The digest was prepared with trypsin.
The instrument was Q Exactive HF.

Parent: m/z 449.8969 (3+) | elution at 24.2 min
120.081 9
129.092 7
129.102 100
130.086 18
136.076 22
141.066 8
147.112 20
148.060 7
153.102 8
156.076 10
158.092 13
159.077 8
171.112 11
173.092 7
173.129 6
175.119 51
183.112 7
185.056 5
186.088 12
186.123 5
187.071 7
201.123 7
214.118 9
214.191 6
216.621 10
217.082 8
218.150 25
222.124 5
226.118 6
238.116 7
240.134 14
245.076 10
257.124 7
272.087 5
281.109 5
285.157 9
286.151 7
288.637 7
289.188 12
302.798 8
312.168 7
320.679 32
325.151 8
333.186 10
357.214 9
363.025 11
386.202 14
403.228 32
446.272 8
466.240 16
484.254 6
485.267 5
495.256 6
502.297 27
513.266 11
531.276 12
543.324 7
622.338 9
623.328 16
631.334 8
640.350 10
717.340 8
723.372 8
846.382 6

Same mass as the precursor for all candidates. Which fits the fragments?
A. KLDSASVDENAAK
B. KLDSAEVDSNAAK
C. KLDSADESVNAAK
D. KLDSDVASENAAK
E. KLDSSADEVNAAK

(E)
Matching b and y ions: 5 for A, 5 for B, 7 for C, 5 for D and 10 for E.

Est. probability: 99%
Ions assigned:
mz,ion
129.102,y1-H2O
130.086,y1-NH3
147.112,y1
201.123,y2-NH3
214.191,a2
218.150,y2
257.124,NAA internal
285.157,VNA internal
289.188,y3
357.214,b3
386.202,y4-NH3
403.228,y4
485.267,y5-NH3
502.297,y5
513.266,b5-H2O
531.276,b5
631.334,y6
717.340,b7
846.382,b8